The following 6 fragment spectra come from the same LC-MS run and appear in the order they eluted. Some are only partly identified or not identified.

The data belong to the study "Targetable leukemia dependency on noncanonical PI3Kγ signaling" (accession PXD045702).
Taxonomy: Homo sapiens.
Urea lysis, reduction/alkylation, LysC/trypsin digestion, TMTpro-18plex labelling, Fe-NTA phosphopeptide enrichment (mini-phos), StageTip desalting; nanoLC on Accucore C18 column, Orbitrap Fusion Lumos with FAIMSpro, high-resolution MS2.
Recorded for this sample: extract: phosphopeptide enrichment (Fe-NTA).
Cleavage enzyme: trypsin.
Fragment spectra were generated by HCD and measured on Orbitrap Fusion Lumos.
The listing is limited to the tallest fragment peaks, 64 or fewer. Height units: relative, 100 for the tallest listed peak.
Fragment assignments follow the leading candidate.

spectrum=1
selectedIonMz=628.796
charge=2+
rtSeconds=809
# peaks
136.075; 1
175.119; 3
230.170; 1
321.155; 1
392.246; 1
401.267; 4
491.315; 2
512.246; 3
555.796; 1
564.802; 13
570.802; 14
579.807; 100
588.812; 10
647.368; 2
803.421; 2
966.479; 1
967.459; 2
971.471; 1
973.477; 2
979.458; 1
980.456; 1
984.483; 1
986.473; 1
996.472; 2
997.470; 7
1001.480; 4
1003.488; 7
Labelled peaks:
y1 +R 175.119
y4 +SSY 512.246
b1 +(tmtpro)-S 392.246
b2 +V 491.315
y2-NH3 321.155
b4-H3PO4 647.368
b7-H3PO4 984.483
prec-H3PO4^2 579.807
imm. Y 136.075
Possible identities:
1) (tmtpro)-SVS(ph)SSSYR (uncertain)
2) (tmtpro)-SVSS(ph)SSYR (uncertain)
Taxon: Homo sapiens

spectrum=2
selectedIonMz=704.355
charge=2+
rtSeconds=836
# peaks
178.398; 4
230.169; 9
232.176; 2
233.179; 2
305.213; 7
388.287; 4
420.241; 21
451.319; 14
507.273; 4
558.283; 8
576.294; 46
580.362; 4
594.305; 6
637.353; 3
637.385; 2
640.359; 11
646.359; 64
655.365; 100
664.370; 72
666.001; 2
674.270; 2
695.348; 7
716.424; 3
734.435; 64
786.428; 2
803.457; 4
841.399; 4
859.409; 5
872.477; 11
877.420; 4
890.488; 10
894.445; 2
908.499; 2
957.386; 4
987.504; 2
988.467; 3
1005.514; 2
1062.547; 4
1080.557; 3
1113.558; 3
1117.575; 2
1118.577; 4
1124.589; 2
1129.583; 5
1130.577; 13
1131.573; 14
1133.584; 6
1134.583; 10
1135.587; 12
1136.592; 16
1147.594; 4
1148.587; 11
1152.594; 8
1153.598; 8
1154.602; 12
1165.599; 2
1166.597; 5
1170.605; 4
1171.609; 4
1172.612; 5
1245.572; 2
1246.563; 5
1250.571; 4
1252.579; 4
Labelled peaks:
y1 +K(tmtpro) 451.319
y2 +E 580.362
y3 +G 637.385
y4 +P 734.435
y6 +SS(ph) 988.467
b1 +(tmtpro)-D 420.241
b2 +S 507.273
b3 +S(ph) 674.270
b6 +PGE 957.386
y4-H2O 716.424
y5-H3PO4 803.457
y6-H3PO4 890.488
b3-H3PO4 576.294
b6-H3PO4 859.409
prec-H3PO4^2 655.365
prec-H2O^2 695.348
cleaved tag 305.213
Possible identities:
1) (tmtpro)-DSS(ph)PGEK(tmtpro) (secure)
Elemental formula: C44[13C]14H97N10[15N]4O23P
Taxon: Homo sapiens

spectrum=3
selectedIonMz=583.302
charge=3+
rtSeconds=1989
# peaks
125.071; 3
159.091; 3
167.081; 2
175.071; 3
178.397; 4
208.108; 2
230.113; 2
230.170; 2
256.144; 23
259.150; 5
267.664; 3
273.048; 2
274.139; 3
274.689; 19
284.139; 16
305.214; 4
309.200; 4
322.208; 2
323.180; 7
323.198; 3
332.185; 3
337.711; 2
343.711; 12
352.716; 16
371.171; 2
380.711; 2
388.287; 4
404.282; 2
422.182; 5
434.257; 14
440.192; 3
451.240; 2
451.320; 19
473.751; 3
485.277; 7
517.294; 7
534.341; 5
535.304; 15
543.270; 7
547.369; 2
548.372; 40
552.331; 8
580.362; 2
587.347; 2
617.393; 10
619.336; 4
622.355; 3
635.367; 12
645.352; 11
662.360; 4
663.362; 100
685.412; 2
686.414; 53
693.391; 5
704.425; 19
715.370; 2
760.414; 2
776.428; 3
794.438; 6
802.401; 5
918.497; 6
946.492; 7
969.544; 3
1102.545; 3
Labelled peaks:
y1 +K(tmtpro) 451.320
y2 +P 548.372
y2^2 274.689
y3 +S(ph) 715.370
y4 +S 802.401
y6^2 +PW 543.270
b1 +(tmtpro)-E 434.257
b2 +T 535.304
b3 +Q 663.362
b4 +P 760.414
b5 +W 946.492
y3-H3PO4 617.393
y3-H3PO4^2 309.200
y4-H3PO4 704.425
y4-H3PO4^2 352.716
b2-H2O 517.294
b3-H2O 645.352
b7-H3PO4 1102.545
a3 635.367
a5 918.497
int(TQ) 230.113
int(PW-CO) 256.144
int(PW) 284.139
int(PWS) 371.171
imm. W 159.091
cleaved tag 305.214
Possible identities:
1) (tmtpro)-ETQPWSS(ph)PK(tmtpro) (secure)
Elemental formula: C63[13C]14H121N14[15N]4O25P
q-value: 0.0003
Taxon: Homo sapiens

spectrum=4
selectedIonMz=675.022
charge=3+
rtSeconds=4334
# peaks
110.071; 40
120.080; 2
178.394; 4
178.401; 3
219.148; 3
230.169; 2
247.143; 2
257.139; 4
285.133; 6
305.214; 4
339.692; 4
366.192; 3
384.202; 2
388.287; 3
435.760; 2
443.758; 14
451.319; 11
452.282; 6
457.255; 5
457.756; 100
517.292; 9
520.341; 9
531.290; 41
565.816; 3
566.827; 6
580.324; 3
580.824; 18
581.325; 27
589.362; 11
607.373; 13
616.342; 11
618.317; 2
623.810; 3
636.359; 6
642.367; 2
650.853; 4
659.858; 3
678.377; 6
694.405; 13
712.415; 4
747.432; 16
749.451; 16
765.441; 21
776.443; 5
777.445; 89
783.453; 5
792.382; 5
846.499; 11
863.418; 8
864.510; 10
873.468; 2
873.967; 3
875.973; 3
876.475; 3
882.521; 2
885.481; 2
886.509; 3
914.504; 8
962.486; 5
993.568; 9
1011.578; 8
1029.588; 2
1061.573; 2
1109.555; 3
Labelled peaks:
y1 +K(tmtpro) 451.319
y2 +S(ph) 618.317
y4 +SS 792.382
y5 +A 863.418
y6 +V 962.486
y7 +F 1109.555
y8^2 +H 623.810
b1 +(tmtpro)-F 452.282
b2 +E 581.325
b3 +P 678.377
b4 +V 777.445
b5 +H 914.504
b5^2 457.756
b6 +F 1061.573
b6^2 531.290
b7^2 +V 580.824
b8^2 +A 616.342
b9^2 +S 659.858
y2-H3PO4 520.341
y3-H3PO4 607.373
y4-H3PO4 694.405
y5-H3PO4 765.441
y6-H3PO4 864.510
y7-H3PO4 1011.578
b9-H2O^2 650.853
a4 749.451
a5 886.509
prec-H3PO4^3 642.367
int(FV-CO) 219.148
int(FV) 247.143
int(HF-CO) 257.139
int(HF) 285.133
int(VHF) 384.202
int(PVHFV) 580.324
imm. H 110.071
imm. F 120.080
cleaved tag 305.214
Possible identities:
1) (tmtpro)-FEPVHFVASSS(ph)K(tmtpro) (secure)
Elemental formula: C78[13C]14H142N17[15N]4O27P
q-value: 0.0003
Taxon: Homo sapiens

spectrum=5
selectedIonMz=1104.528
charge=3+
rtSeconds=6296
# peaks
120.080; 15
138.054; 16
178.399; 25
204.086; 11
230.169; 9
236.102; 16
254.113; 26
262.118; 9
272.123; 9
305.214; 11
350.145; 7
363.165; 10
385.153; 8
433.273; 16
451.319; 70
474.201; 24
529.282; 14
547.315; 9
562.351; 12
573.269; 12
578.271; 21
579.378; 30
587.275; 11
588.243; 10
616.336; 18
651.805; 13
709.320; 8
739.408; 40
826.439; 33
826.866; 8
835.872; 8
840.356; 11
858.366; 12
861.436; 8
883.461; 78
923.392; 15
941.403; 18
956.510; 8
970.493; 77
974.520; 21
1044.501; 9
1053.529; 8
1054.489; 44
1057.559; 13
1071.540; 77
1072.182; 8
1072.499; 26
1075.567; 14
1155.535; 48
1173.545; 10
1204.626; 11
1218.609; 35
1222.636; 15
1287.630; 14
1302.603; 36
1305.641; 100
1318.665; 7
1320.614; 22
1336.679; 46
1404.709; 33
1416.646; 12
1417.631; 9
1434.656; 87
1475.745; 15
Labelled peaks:
y1 +K(tmtpro) 451.319
y2 +Q 579.378
y3 +C(cam) 739.408
y4 +S 826.439
y5 +G 883.461
y6 +S 970.493
y7 +T 1071.540
y8 +F 1218.609
y9 +S 1305.641
y10 +V 1404.709
y11 +A 1475.745
b1 +(tmtpro)-Q 433.273
b2 +N 547.315
b5 +S(ph)GS 858.366
b7 +TL 1072.499
b8 +T 1173.545
b9 +F 1320.614
b10 +N 1434.656
y2-NH3 562.351
y7-H2O 1053.529
y9-H2O 1287.630
b3-H3PO4 616.336
b5-H2O 840.356
b6-H3PO4 861.436
b6-H2O 941.403
b7-H3PO4 974.520
b7-H2O 1054.489
b8-H3PO4 1075.567
b8-H2O 1155.535
b9-H3PO4 1222.636
b9-H2O 1302.603
b10-H3PO4 1336.679
b10-H2O 1416.646
b10-NH3 1417.631
a7 1044.501
int(PSS-H2O) 254.113
int(FN) 262.118
int(PSS) 272.123
int(TFN) 363.165
int(PSSMA) 474.201
int(PSSMAV) 573.269
imm. F 120.080
cleaved tag 305.214
Possible identities:
1) (tmtpro)-QNS(ph)GSTLTFNPSSMAVSFTSGSC(cam)QK(tmtpro) (probable)
Elemental formula: C124[13C]14H222N33[15N]4O50PS2
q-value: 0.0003
Taxon: Homo sapiens

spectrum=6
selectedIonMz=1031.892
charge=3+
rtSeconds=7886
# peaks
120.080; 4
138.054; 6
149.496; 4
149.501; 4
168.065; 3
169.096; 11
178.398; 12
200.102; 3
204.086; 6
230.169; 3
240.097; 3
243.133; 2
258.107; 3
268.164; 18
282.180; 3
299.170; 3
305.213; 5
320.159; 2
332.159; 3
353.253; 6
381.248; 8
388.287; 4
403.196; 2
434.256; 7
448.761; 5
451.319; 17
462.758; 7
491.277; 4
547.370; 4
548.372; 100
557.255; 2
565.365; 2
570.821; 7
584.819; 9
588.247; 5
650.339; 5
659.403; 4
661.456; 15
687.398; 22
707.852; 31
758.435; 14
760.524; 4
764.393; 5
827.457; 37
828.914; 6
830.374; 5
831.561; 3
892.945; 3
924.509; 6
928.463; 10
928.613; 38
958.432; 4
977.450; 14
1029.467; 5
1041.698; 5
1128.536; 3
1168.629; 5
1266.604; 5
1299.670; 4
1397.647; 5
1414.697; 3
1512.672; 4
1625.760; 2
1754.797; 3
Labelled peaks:
y1 +K(tmtpro) 451.319
y2 +P 548.372
y3 +I 661.456
y4 +V 760.524
y5 +A 831.561
y6 +P 928.613
y7 +L 1041.698
b1 +(tmtpro)-E 434.256
b2 +G 491.277
b4 +PV 687.398
b5 +A 758.435
b9 1266.604
b10 +M 1397.647
b11 +D 1512.672
b12 +L 1625.760
b13 +E 1754.797
b6-H3PO4 827.457
b7-H3PO4 924.509
b10-H3PO4 1299.670
b11-H3PO4 1414.697
a4 659.403
int(PA) 169.096
int(QA) 200.102
int(EQ-H2O) 240.097
int(LE) 243.133
int(EQ) 258.107
int(PVA) 268.164
int(LPA) 282.180
int(QAV) 299.170
int(AVLP) 381.248
int(PPFMD) 588.247
imm. F 120.080
cleaved tag 305.213
Possible identities:
1) (tmtpro)-EGPVAS(ph)PPFMDLEQAVLPAVIPK(tmtpro) (secure)
Elemental formula: C127[13C]14H228N27[15N]4O41PS
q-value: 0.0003
Taxon: Homo sapiens